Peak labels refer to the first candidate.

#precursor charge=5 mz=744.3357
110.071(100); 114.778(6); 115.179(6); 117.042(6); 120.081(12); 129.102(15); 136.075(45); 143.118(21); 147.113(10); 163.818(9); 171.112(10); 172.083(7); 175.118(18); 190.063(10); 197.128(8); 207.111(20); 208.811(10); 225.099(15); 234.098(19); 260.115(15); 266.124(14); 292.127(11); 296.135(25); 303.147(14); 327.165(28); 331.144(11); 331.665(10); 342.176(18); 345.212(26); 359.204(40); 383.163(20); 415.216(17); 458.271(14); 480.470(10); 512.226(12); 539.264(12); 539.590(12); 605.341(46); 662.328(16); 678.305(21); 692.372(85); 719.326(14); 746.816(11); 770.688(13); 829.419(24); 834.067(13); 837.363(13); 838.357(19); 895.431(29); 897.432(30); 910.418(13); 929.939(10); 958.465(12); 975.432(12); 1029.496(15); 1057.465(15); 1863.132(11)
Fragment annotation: 175.118 is y1 +R, 359.204 is y3 +PS, 458.271 is y4 +V, 605.341 is y5 +F, 692.372 is y6 +S, 829.419 is y7 +H, 415.216 is y7²⁺, 958.465 is y8 +E, 1029.496 is y9 +A, 539.264 is y14³⁺, 929.939 is y16²⁺ +DK, 770.688 is y20³⁺, 296.135 is b3 +GTH, 383.163 is b4 +S, 1057.465 is b11, 837.363 is b16²⁺, 342.176 is y3-NH3, 512.226 is b5-H2O, 143.118 is int(GL-CO), 171.112 is int(GL), 197.128 is int(VP), 225.099 is int(HS), 266.124 is int(HQ), 292.127 is int(SFG), 110.071 is H immonium, 120.081 is F immonium, 136.075 is Y immonium
Candidates, best first:
#1 GTHSFGLENGGYGMHQADDKHQSSFAEHSFVPSR (0.90)
PTMs: none
Calculated monoisotopic mass: 3716.6451 Da
Share of listed intensity explained: 60%
Residues whose order the peaks leave open: G1-H3, F5-G11, Y12-M14, H15-Q16, A17-D18, D19-K20, H21-F25, P32-S33

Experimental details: Organism(s): Arabidopsis thaliana. Sample conditions: genotype: PRR9:PRR9-GFP transgenic; material: seedlings; treatment: blue light 40 µmol m-2 s-1; time: 5 h blue light from ZT0 (ZT5); medium: MS medium with 3% sucrose; extract: GFP-Trap immunoprecipitation of PRR9-GFP, on-bead trypsin digest. The peptides come from proteins digested with trypsin. Which instrument and fragmentation? Orbitrap Fusion Lumos and HCD.